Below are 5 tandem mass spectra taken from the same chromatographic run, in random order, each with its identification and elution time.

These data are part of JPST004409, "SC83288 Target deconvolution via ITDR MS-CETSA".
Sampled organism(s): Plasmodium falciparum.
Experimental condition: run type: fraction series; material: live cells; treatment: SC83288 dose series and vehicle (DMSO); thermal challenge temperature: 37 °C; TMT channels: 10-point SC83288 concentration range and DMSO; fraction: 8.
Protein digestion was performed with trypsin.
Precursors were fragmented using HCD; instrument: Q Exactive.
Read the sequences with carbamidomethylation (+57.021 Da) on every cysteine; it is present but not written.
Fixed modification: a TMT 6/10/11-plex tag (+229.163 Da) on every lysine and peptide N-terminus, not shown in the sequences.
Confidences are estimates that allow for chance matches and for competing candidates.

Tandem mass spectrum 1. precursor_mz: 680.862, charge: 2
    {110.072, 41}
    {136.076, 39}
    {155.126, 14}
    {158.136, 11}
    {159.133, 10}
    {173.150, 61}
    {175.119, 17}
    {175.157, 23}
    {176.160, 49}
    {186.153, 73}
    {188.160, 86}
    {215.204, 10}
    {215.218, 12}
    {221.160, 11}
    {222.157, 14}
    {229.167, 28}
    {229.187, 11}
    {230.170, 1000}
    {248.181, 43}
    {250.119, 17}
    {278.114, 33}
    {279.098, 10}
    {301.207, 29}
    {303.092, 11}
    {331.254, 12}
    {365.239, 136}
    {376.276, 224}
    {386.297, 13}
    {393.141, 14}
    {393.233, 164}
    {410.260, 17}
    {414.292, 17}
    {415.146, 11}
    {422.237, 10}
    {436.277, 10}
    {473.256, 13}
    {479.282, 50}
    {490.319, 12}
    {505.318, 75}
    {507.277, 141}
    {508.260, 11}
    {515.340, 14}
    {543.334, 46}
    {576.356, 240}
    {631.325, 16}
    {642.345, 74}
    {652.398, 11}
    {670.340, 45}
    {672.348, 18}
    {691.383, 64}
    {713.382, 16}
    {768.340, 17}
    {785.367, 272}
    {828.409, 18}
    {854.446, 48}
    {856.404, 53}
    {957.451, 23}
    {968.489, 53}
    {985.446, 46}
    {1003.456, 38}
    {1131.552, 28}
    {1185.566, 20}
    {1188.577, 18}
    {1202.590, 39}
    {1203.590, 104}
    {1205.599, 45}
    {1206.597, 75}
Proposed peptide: YNYDAEK [high]
What each peak is: 230.17 [cleaved tag], 785.37 [b4], 576.36 [y3], 376.28 [y1], 393.23 [b1], 507.28 [b2], 365.24 [a1], 505.32 [y2], 642.35 [a3], 691.38 [y4], 968.49 [y6], 856.40 [b5], 479.28 [a2], 854.45 [y5], 985.45 [b6], 670.34 [b3], 136.08 [Imm-Y], 278.11 [int(NY)], 957.45 [a6], 672.35 [p-NH3++], 828.41 [a5], 250.12 [int(NY-CO)], 768.34 [b4-NH3], 393.14 [int(NYD)], 279.10 [int(YD)]
RT (min): 33.0

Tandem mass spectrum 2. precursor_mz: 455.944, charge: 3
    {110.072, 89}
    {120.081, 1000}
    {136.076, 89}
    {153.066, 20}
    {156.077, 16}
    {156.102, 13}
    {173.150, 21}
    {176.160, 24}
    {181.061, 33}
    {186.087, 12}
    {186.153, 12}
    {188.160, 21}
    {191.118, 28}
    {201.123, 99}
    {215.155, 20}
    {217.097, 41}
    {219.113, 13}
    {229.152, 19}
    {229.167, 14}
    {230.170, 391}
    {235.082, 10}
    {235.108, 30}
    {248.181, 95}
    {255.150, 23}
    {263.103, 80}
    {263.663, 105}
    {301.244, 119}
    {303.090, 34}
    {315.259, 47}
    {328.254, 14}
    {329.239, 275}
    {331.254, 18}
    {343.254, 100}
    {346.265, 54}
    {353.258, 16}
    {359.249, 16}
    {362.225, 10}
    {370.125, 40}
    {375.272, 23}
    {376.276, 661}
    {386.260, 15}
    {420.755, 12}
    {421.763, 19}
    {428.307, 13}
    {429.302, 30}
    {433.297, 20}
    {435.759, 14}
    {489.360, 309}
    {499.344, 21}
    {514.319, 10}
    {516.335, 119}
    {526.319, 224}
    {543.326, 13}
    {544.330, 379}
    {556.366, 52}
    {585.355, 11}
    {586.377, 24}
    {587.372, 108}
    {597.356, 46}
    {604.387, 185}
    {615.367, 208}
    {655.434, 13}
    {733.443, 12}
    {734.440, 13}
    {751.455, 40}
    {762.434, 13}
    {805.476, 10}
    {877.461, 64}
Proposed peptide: VQSAFDIK [high]
What each peak is: 120.08 [Imm-F], 376.28 [y1], 230.17 [cleaved tag], 544.33 [b3], 489.36 [y2], 329.24 [b1], 526.32 [b3-H2O], 615.37 [b4], 604.39 [y3], 516.34 [a3], 301.24 [a1], 587.37 [a4], 263.10 [int(FD)], 877.46 [b6], 597.36 [b4-H2O], 751.46 [y4], 235.11 [int(FD-CO)], 429.30 [a2], 191.12 [int(AF-CO)], 586.38 [y3-H2O], 359.25 [y1-NH3], 734.44 [a5], 219.11 [int(AF)], 762.43 [b5], 733.44 [y4-H2O]
RT (min): 45.6

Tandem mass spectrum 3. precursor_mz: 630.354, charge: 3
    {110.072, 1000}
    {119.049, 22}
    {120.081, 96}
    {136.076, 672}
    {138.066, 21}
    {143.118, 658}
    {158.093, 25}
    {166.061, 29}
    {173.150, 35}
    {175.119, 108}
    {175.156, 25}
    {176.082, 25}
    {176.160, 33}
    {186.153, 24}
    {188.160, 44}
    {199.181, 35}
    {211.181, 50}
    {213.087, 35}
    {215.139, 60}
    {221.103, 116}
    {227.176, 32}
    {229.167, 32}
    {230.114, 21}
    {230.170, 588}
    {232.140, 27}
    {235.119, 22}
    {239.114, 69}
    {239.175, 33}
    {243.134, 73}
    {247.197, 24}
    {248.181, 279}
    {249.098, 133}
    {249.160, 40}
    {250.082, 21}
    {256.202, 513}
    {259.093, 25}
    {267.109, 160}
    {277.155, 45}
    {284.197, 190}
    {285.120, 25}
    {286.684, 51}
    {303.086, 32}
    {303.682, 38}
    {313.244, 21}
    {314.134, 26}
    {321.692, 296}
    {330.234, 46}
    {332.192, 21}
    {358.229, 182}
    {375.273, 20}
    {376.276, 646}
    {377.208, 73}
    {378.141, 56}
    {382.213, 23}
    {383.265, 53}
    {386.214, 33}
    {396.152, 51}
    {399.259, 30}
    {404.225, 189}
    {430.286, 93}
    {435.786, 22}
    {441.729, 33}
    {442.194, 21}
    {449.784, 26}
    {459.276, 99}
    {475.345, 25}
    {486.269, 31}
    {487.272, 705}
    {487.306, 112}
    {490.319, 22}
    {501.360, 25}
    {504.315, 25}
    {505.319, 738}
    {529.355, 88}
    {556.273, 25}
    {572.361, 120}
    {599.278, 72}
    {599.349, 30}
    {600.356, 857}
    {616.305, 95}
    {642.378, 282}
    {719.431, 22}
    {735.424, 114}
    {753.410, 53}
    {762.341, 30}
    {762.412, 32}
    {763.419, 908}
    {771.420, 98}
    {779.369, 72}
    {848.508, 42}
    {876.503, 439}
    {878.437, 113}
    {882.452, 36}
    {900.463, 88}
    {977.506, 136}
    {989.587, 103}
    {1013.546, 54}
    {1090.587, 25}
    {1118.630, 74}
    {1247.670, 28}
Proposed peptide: QEIYLLEEHEK [high]
What each peak is: 110.07 [Imm-H], 763.42 [b4], 600.36 [b3], 505.32 [y2], 487.27 [b2], 136.08 [Imm-Y], 376.28 [y1], 230.17 [cleaved tag], 876.50 [b5], 321.69 [y3++], 642.38 [y3], 358.23 [b1], 267.11 [int(EH)], 249.10 [int(EH-H2O)], 572.36 [a3], 735.42 [a4], 487.31 [y2-H2O], 989.59 [b6], 459.28 [a2], 771.42 [y4], 900.46 [y5], 1118.63 [b7], 377.21 [y4-H2O++], 243.13 [int(EI)], 239.11 [int(EH-CO)], 215.14 [int(EI-CO)], 378.14 [int(EEH-H2O)], 1013.55 [y6], 753.41 [y4-H2O], 396.15 [int(EEH)], 330.23 [a1], 277.16 [int(IY)], 848.51 [a5], 249.16 [int(IY-CO)], 882.45 [y5-H2O], 199.18 [int(LL-CO)], 441.73 [y5-H2O++], 386.21 [y4++], 227.18 [int(LL)], 1247.67 [b8], 259.09 [int(EE)]
RT (min): 42.5

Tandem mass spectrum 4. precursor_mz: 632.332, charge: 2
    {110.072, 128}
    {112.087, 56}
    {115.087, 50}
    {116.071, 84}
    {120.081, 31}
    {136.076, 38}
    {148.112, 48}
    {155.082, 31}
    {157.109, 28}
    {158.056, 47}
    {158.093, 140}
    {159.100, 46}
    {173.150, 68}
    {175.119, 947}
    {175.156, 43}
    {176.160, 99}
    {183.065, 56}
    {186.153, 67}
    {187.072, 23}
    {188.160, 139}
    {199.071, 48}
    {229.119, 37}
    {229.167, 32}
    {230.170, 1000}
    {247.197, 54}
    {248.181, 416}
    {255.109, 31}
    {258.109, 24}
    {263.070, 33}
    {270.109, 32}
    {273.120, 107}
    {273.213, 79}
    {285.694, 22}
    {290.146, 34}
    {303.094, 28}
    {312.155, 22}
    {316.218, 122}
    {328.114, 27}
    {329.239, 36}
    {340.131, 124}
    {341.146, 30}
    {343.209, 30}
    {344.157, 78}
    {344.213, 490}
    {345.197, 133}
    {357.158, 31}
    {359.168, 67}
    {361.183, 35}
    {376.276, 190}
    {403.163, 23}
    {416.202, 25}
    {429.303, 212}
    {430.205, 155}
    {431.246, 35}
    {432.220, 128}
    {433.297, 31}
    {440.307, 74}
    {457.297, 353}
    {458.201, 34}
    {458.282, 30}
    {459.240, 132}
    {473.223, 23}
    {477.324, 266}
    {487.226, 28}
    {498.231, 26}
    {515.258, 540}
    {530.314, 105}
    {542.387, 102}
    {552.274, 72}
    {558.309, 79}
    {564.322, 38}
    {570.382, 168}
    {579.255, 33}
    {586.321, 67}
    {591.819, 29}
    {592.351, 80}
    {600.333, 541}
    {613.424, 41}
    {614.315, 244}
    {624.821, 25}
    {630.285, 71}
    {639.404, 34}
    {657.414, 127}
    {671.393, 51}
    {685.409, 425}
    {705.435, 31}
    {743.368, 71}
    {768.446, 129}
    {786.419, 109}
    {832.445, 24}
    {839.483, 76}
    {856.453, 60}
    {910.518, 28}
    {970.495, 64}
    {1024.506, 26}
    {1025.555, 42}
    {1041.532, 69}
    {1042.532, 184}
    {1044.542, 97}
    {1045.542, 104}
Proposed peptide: NIIDM[+15.9949]AADR [high]
What each peak is: 230.17 [cleaved tag], 175.12 [y1], 600.33 [p-CH4SO++], 515.26 [y5-CH4SO], 344.21 [b1], 685.41 [b4], 457.30 [b2], 429.30 [a2], 570.38 [b3], 158.09 [y1-NH3], 768.45 [b5-CH4SO], 432.22 [y4], 657.41 [a4], 316.22 [a1], 273.12 [y2-NH3], 542.39 [a3], 344.16 [y3-NH3], 839.48 [b6-CH4SO], 630.29 [y6-CH4SO], 743.37 [y7-CH4SO], 856.45 [y8-CH4SO], 112.09 [Imm-R-NH3], 361.18 [y3], 290.15 [y2], 579.26 [y5], 157.11 [y1-H2O], 910.52 [b7-CH4SO], 258.11 [int(AAD)], 832.45 [b5]
RT (min): 35.4

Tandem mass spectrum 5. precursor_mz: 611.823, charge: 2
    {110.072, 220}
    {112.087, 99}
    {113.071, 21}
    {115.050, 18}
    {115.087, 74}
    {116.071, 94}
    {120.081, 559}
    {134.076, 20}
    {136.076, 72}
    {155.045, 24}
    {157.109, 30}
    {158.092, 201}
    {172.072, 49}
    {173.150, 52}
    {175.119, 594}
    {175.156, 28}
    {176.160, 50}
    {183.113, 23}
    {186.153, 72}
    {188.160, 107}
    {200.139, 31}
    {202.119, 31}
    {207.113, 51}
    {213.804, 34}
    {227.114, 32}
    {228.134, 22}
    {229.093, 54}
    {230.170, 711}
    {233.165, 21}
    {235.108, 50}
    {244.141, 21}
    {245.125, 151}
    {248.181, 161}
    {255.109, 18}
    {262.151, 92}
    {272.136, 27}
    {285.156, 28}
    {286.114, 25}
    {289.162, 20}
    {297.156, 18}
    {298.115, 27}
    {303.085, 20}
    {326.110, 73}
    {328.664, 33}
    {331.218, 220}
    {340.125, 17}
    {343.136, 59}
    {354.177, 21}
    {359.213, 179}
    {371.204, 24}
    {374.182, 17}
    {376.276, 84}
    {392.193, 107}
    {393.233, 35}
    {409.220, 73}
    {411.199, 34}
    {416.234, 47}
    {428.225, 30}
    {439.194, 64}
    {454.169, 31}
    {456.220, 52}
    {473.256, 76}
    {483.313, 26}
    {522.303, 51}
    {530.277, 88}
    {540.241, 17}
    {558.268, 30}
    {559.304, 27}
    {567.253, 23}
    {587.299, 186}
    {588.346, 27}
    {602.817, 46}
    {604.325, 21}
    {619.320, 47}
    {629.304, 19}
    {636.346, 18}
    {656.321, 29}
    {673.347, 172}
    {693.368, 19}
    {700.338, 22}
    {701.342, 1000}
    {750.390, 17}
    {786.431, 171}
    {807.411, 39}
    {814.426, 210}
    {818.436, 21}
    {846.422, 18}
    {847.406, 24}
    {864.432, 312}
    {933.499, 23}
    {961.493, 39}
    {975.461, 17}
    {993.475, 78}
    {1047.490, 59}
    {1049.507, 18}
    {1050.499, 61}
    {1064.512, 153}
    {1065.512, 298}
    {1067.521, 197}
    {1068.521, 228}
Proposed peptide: EGGGGNIFSR [high]
What each peak is: 701.34 [b6], 230.17 [cleaved tag], 175.12 [y1], 120.08 [Imm-F], 864.43 [y9], 331.22 [a1], 814.43 [b7], 158.09 [y1-NH3], 587.30 [b5], 359.21 [b1], 673.35 [a6], 786.43 [a7], 245.13 [y2-NH3], 392.19 [y3-NH3], 112.09 [Imm-R-NH3], 262.15 [y2], 530.28 [b4], 473.26 [b3], 409.22 [y3], 229.09 [int(GGN)], 522.30 [y4], 207.11 [int(FS-CO)], 235.11 [int(FS)], 172.07 [int(GN)], 416.23 [b2], 619.32 [y5-NH3], 602.82 [p-H2O++], 807.41 [y8], 961.49 [b8], 200.14 [int(NI-CO)], 157.11 [y1-H2O], 285.16 [int(GNI)], 559.30 [a5], 286.11 [int(GGGN)], 847.41 [y9-NH3], 933.50 [a8], 228.13 [int(NI)], 244.14 [y2-H2O], 693.37 [y6], 115.05 [int(GG)], 846.42 [y9-H2O], 636.35 [y5], 750.39 [y7]
RT (min): 34.0